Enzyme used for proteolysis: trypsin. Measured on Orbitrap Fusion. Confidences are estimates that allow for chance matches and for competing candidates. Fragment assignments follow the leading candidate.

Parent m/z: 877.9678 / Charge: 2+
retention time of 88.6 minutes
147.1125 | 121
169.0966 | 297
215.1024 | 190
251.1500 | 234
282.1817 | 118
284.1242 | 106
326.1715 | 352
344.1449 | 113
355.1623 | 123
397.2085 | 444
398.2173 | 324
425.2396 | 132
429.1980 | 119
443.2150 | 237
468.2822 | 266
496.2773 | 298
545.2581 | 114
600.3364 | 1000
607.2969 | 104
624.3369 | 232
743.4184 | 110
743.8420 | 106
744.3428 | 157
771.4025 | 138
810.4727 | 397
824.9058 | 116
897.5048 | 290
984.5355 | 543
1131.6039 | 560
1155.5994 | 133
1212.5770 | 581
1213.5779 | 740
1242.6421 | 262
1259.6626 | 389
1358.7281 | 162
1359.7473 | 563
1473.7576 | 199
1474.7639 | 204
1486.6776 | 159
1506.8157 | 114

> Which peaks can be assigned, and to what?
y_6: 600.3364
y_11: 1131.6039
y_10: 984.5355
b_4: 397.2085
y_8: 810.4727
y_12: 1259.6626
internal PLN[Deamidated]: 326.1715
b_5: 496.2773
b_2: 169.0966
y_9: 897.5048
a_5: 468.2822
y_12-17: 1242.6421
b_6: 624.3369
y_14 isotope: 1474.7639
y_14: 1473.7576
internal N[Deamidated]V: 215.1024
y_13: 1358.7281
b_7: 771.4025
b_11: 1155.5994
internal PLN[Deamidated]V: 425.2396
internal PGEA: 355.1623
y_1: 147.1125
b_3: 282.1817
a_7: 743.4184
internal PGE: 284.1242

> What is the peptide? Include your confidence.
APLN[Deamidated]VQFSSPLPGEAVK
Certainty: confident, 99%

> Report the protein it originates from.
Filamin-B (Flnb, Q80X90), residues 878 to 894.

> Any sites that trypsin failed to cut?
It has none.

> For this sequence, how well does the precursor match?
The theoretical value, m/z 877.9698, yields a relative error of -2.3 ppm.

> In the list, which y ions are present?
y1, y6, y8, y9, y10, y11, y12, y13 and y14.